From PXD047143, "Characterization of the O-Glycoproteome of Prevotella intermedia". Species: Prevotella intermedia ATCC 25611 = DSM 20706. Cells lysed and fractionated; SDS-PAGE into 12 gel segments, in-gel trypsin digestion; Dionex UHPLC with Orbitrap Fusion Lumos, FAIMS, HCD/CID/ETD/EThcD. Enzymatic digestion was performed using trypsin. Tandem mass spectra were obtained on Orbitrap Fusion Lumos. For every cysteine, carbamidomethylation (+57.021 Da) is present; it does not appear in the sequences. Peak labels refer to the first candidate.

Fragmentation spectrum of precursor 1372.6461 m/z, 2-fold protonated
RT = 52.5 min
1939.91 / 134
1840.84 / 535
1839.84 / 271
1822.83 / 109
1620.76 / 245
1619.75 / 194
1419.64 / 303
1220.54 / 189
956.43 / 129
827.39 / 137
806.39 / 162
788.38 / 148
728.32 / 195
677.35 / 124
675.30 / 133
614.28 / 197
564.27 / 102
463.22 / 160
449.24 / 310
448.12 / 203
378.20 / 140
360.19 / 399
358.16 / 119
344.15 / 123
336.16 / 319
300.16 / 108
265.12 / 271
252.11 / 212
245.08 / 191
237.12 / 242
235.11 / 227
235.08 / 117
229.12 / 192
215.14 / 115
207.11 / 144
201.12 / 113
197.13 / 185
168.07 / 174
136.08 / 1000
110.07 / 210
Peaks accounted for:
y5	614.28
y6 +N	728.32
y7 +V	827.39
y8 +E	956.43
y10 +TY	1220.54
y12 +AQ	1419.64
y14 +SI	1619.75
y16 +GY	1839.84
b2 +LT	215.14
b3 +Y	378.20
b4 +A	449.24
b6 +LD	677.35
b7 +E	806.39
y3-H2O	358.16
y16-NH3	1822.83
b2-H2O	197.13
b3-H2O	360.19
b7-H2O	788.38
internal SI	201.12
internal YA-CO	207.11
internal LD	229.12
internal YA	235.11
internal TY-CO	237.12
internal DE	245.08
internal NH	252.11
internal TY	265.12
internal ALD	300.16
internal TYA	336.16
internal DEV	344.15
internal YALD	463.22
imm H	110.07
imm Y	136.08
y14 M+1	1620.76
y16 M+1	1840.84
Peptide call: LTYALDEVGYSIAQTYEVNHTE[Methyl]E[Methyl]A
Posterior probability: 65%
Runners-up: none of these (35%)
Precursor neutral mass: 2743.278 Da